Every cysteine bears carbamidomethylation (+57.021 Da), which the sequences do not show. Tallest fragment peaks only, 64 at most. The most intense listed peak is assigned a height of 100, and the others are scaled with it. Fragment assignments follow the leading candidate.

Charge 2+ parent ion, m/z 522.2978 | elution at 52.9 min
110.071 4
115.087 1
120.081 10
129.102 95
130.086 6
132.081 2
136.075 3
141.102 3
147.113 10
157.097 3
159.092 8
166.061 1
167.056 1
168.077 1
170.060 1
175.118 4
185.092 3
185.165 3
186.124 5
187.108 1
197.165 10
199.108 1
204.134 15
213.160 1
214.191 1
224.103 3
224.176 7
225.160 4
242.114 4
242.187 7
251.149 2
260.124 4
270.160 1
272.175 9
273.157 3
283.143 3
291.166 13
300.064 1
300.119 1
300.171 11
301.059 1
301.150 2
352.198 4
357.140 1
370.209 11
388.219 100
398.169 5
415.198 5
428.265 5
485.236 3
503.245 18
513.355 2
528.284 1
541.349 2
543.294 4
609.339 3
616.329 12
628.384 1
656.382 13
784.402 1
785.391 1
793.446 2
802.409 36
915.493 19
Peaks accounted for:
  388.219 y4
  129.102 y1-H2O
  802.409 y7
  915.493 y8
  503.245 y5
  204.134 y2
  656.382 b5
  291.166 y3
  616.329 y6
  370.209 y4-H2O
  300.171 internal-LW
  147.113 y1
  272.175 internal-LW-CO
  159.092 imm W
  242.187 b2
  224.176 b2-H2O
  130.086 y1-NH3
  415.198 internal-WID
  428.265 b3
  186.124 y2-H2O
  242.114 internal-PSG
  225.160 b2-NH3
  185.092 internal-PS
  485.236 y5-H2O
  273.157 y3-H2O
  157.097 internal-PS-CO
  224.103 internal-PSG-H2O
  541.349 b4
  513.355 a4
  528.284 internal-LWID
  628.384 a5
  214.191 a2
  784.402 y7-H2O
  300.119 internal-DPS
  187.108 y2-NH3
  357.140 internal-DPSG
Possible peptides:
  KLWIDPSGK, probability 45%
  KLWLDPSGK, probability 45%
  KIWLDPSGK, probability 10%
I/L variants: identical fragment masses.
Neutral mass: 1042.581 Da

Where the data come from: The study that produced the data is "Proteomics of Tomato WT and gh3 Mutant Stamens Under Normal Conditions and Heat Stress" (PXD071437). Taxon: Solanum lycopersicum. The sample: strain: Micro-Tom; material: stamens from 10 mm floral buds. The proteins were cleaved with trypsin. The spectra were recorded on Q Exactive.